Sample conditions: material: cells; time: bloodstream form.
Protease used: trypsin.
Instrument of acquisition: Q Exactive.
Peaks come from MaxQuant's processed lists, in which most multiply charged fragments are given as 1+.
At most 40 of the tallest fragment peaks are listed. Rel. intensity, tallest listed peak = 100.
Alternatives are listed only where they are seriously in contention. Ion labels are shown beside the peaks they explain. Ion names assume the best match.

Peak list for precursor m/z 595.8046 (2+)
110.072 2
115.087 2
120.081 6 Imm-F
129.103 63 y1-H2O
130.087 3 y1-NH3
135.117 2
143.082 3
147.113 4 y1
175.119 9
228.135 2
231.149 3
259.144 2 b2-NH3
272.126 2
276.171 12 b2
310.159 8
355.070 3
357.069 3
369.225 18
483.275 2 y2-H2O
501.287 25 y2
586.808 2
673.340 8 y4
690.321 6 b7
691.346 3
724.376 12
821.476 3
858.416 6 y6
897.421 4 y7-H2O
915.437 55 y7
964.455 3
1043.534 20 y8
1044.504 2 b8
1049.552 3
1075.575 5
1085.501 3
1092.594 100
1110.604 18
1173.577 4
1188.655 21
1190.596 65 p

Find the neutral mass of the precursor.
1189.595 Da, calculated as (m/z − 1.00728) × 2.

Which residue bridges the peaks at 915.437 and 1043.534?
The observed gap, 128.097, agrees with the residue mass of lysine (K), 128.095.

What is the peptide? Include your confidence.
FKGGQGDK[Biotin]K
Confidence: 0.90

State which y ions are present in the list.
y1, y2, y4, y6, y7 and y8.

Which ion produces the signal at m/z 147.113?
For m/z 147.113, the assignment is y1: the last residue (K), charge 1+.

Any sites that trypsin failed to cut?
The enzyme failed to cut after K2, giving a count of 1.